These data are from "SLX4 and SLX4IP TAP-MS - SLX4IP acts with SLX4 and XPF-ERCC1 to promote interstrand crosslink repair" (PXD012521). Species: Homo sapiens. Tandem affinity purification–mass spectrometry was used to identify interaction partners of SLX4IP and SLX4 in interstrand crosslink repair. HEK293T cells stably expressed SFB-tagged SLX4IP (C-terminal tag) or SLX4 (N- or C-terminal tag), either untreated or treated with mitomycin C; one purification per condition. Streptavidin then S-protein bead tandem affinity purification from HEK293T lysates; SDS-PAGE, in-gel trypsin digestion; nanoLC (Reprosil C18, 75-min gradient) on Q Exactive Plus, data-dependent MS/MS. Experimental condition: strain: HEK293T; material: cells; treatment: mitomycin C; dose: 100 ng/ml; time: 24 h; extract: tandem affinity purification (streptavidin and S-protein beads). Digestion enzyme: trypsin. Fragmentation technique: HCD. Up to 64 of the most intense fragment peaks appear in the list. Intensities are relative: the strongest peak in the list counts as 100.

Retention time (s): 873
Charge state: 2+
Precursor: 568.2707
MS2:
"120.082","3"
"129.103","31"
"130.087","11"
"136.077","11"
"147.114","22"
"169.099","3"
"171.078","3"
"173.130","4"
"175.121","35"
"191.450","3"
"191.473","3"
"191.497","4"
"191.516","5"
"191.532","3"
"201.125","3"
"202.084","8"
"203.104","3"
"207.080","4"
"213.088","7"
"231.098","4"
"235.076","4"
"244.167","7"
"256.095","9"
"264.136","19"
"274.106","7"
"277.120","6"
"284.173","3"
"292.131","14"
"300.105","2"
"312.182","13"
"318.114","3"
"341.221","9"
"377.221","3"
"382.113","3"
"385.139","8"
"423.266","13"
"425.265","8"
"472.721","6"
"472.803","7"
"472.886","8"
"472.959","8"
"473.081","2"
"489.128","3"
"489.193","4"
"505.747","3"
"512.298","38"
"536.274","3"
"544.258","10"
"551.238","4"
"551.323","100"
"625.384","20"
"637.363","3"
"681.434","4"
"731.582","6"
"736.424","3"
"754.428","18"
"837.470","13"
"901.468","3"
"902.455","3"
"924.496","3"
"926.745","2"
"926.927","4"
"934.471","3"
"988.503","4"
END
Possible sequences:
- M[+15.9949]SM[+15.9949]EISIHR	high
Formula: C45H78N14O16S2
Calculated monoisotopic mass: 1134.5162 Da
Bonds covered: 8 of 8
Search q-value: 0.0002
Protein match: Serine/threonine-protein kinase PLK1 (PLK1, P53350)
Species: Homo sapiens
Observed mass: 1134.527 Da
Labelled peaks: b2-CH4SO at 171.078, y1 at 175.121, a2 at 207.080, b2 at 235.076, y2 at 312.182, b3-CH4SO at 318.114, b3 at 382.113, y3 at 425.265, y4 at 512.298, parent-CH4SO++ at 536.274, y5 at 625.384, y6-H2O at 736.424, y6 at 754.428, y7-CH4SO at 837.470, y7 at 901.468, y8-CH4SO at 924.496, y8 at 988.503